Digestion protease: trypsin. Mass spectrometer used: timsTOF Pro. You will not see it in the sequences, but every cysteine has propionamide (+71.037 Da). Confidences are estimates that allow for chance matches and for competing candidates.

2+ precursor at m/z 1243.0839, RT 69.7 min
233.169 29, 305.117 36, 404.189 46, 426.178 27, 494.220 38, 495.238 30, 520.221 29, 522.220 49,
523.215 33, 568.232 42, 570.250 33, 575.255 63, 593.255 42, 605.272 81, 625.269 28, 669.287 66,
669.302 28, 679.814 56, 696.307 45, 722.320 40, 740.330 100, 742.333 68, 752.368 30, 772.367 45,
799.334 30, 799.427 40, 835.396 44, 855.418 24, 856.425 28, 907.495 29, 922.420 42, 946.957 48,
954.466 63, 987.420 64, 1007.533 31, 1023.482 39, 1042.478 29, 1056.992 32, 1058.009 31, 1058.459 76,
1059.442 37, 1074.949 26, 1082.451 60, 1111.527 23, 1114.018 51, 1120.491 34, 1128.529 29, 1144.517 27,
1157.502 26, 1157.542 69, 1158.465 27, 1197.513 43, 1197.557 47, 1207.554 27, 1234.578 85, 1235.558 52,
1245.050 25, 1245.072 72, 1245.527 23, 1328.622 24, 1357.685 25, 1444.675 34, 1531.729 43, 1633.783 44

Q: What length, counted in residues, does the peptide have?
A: 24 residues long.

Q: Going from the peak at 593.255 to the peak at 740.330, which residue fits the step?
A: Difference 147.075, in line with phenylalanine (F) (residue mass 147.068).

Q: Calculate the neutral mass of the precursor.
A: 2484.153 Da, i.e. (m/z − 1.00728) × 2.

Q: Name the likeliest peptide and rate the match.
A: ATSDFAFITSSSLVATSGHSNDNR
Est. probability: 0.99

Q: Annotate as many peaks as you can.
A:
b7+ 740.330
precursor-NH3++ 1234.578
y5+ 605.272
y10+ 1058.459
y11+ 1157.542
y6+ 742.333
y9+ 987.420
b6-H2O+ 575.255
b9+ 954.466
b5+ 522.220
y18++ 946.957
b12-H2O+ 1197.557
y3+ 404.189
b8-H2O+ 835.396
y15+ 1531.729
b6+ 593.255
b7-H2O+ 722.320
b10-H2O+ 1023.482
y14+ 1444.675
y7+ 799.334
b11+ 1128.529
y23++ 1207.554
b13+ 1328.622

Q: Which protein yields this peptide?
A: DmX-like protein 2 (DMXL2, Q8TDJ6), residues 2854 to 2877.

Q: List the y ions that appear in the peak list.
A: y3, y5, y6, y7, y9, y10, y11, y14, y15, y18 and y23.

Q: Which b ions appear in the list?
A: b5, b6, b7, b9, b11 and b13.

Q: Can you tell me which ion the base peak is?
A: The peak at m/z 740.330 is b7+: the first 7 residues (ATSDFAF), charge 1+.